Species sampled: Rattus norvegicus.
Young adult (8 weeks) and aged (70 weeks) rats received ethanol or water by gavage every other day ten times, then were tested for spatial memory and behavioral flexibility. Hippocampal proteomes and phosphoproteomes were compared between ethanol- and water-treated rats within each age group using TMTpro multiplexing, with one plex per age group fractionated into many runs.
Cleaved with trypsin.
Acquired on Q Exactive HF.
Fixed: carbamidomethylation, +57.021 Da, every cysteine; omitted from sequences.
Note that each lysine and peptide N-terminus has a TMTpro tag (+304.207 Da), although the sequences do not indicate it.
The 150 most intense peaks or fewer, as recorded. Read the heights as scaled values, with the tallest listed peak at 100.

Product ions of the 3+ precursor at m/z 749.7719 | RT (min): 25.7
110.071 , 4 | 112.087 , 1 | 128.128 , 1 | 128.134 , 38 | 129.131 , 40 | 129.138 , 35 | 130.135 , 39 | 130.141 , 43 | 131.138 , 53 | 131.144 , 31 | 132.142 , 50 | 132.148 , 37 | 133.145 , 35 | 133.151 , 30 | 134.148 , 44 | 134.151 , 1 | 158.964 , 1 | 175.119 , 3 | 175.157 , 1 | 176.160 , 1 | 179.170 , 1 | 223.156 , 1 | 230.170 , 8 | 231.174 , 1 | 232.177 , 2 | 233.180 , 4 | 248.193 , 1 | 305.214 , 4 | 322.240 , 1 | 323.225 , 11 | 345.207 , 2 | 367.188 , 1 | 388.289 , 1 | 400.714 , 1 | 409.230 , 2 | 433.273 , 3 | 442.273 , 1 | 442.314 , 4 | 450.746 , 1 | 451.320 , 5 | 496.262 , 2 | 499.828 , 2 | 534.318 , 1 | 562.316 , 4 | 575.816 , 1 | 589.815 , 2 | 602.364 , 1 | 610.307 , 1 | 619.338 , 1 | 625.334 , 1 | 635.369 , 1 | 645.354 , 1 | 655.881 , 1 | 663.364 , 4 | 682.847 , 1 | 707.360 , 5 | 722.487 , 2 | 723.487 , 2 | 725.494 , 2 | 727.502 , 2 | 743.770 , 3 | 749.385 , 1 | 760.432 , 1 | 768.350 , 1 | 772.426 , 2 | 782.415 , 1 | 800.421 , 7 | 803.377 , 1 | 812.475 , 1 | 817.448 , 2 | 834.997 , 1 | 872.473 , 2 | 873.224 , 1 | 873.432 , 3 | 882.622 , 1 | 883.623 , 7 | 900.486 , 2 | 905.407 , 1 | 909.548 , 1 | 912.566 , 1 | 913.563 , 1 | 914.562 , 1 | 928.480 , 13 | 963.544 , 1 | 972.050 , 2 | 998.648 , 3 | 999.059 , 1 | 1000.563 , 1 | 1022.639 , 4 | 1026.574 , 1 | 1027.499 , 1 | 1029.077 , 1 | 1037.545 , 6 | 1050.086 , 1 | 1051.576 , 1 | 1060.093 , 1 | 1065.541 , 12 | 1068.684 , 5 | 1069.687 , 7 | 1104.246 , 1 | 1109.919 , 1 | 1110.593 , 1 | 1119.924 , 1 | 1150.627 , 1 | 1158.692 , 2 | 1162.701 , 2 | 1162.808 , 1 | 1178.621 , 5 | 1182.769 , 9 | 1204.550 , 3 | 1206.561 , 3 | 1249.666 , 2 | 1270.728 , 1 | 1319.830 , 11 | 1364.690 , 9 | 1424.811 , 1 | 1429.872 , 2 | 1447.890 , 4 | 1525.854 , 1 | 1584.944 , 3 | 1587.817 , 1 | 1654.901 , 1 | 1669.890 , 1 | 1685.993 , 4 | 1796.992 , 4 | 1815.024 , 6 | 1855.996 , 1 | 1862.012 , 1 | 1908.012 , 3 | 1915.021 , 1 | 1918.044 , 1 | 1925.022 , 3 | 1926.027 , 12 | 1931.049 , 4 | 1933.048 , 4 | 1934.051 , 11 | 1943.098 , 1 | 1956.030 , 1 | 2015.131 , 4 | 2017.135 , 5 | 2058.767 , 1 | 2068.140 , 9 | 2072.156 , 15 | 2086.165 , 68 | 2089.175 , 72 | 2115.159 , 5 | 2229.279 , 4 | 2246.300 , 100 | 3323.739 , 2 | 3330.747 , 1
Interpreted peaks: 110.07 imm H; 128.13 tag reporter; 128.13 tag reporter; 129.13 tag reporter; 129.14 tag reporter; 130.14 tag reporter; 130.14 tag reporter; 131.14 tag reporter; 131.14 tag reporter; 132.14 tag reporter; 132.15 tag reporter; 133.15 tag reporter; 133.15 tag reporter; 134.15 tag reporter; 134.15 tag reporter; 305.21 whole tag; 400.71 b4²⁺; 433.27 b1; 442.31 y2²⁺; 451.32 y1; 499.83 y3²⁺; 534.32 a2; 562.32 b2; 589.82 b7²⁺; 625.33 b8²⁺; 635.37 a3; 645.35 b3-H2O; 663.36 b3; 682.85 b9²⁺; 743.77 prec-H2O³⁺; 772.43 a4; 782.42 b4-H2O; 800.42 b4; 883.62 y2; 900.49 a5; 928.48 b5; 998.65 y3; 1037.55 a6; 1065.54 b6; 1069.69 y4; 1150.63 a7; 1178.62 b7; 1182.77 y5; 1249.67 b8; 1319.83 y6; 1364.69 b9; 1429.87 y7-H2O; 1447.89 y7; 1584.94 y8; 1685.99 y9; 1796.99 b10; 1815.02 y10
Sequence: QETHQHLADKK (prob. 99%)
Modified residues: only the fixed ones | Molecular formula: C80[13C]21H166N22[15N]6O28 | Theoretical neutral mass: 2246.2953 Da | Mass error: -0.6 ppm | Bond coverage: 10 of 10 | From protein: Small ribosomal subunit protein uS5m (Mrps5, D3ZYT2) | Location: 358-368 | Residues the ladder does not order: none